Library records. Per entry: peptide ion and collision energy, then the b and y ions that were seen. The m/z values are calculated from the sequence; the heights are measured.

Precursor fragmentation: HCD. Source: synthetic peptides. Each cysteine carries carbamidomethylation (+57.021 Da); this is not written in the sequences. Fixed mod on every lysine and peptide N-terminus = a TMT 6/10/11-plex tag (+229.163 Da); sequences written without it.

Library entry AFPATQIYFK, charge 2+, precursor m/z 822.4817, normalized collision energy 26
301.2073	34% "b1"
376.2757	20% "y1"
448.2757	100% "b2"
523.3442	17% "y2"
598.8475	13% "y8^2"
616.3656	6% "b4"
672.3817	31% "y9^2"
686.4075	23% "y3"
717.4133	9% "b5"
799.4915	15% "y4"
845.4719	15% "b6"
927.5501	8% "y5"
958.5559	17% "b7"
1028.5978	8% "y6"
1099.6349	3% "y7"
1121.6193	12% "b8"
1196.6876	89% "y8"
1268.6876	11% "b9"
1343.7561	21% "y9"

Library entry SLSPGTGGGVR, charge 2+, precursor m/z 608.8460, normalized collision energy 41
175.1190	85% "y1"
274.1874	4% "y2"
317.2022	90% "b1"
331.2088	5% "y3"
350.6905	2% "y8^2"
388.2303	7% "y4"
430.2863	59% "b2"
445.2518	13% "y5"
517.3184	100% "b3"
546.2994	6% "y6"
603.3209	11% "y7"
671.3926	22% "b5"
700.3737	81% "y8"
772.4402	13% "b6"
787.4057	51% "y9"
829.4617	10% "b7"
886.4832	14% "b8"
900.4897	34% "y10"
943.5046	44% "b9"

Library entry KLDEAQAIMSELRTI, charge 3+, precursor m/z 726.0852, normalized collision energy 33
233.1496	5% "y2"
294.2177	5% "b1^2"
350.7597	5% "b2^2"
389.2507	3% "y3"
408.2732	87% "b3^2"
472.7945	26% "b4^2"
502.3347	37% "y4"
508.3130	26% "b5^2"
572.3423	83% "b6^2"
607.8609	100% "b7^2"
631.3774	7% "y5"
664.4030	61% "b8^2"
718.4094	29% "y6"
729.9232	29% "b9^2"
773.4392	11% "b10^2"
815.5391	4% "b3"
837.9604	24% "b11^2"
849.4499	44% "y7"
894.5025	3% "b12^2"
944.5817	2% "b4"
962.5339	26% "y8"
1015.6188	4% "b5"
1033.5710	19% "y9"
1143.6774	4% "b6"
1161.6296	7% "y10"
1214.7145	3% "b7"
1232.6667	8% "y11"
1361.7094	13% "y12"